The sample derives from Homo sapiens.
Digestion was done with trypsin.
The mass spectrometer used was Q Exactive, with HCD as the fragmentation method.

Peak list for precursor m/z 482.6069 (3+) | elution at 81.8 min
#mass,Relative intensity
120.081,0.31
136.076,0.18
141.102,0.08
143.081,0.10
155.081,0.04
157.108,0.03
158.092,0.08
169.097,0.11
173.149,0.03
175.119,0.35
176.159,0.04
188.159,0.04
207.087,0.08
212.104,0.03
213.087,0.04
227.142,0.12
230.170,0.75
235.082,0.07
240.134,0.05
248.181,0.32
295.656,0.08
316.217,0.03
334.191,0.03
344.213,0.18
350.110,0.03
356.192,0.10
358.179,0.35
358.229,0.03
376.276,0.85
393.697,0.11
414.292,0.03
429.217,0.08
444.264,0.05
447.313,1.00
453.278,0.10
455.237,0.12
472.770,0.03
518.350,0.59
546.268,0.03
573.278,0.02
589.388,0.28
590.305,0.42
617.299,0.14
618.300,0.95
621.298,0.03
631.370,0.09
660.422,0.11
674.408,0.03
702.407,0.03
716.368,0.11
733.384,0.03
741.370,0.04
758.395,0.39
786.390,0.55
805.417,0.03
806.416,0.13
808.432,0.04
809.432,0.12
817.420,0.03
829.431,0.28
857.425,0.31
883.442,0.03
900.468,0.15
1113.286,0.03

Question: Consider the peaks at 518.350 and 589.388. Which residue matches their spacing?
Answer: They sit 71.038 apart, and that matches alanine (A) (residue mass 71.037).

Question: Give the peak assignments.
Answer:
* 376.276 = y1 +K(tmt)
* 447.313 = y2 +A
* 518.350 = y3 +A
* 589.388 = y4 +A
* 660.422 = y5 +A
* 455.237 = b5
* 618.300 = b6 +Y
* 358.179 = b7++ +P
* 786.390 = b8 +A
* 393.697 = b8++
* 857.425 = b9 +A
* 429.217 = b9++
* 590.305 = a6
* 758.395 = a8
* 829.431 = a9
* 141.102 = int PA-CO
* 143.081 = int AA
* 155.081 = int PG
* 169.097 = int PA
* 212.104 = int PGG
* 240.134 = int PAA
* 136.076 = immonium Y
* 230.170 = whole tag

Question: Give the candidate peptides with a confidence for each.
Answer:
1. RPGGSYPAAAAAK(tmt) (near certain)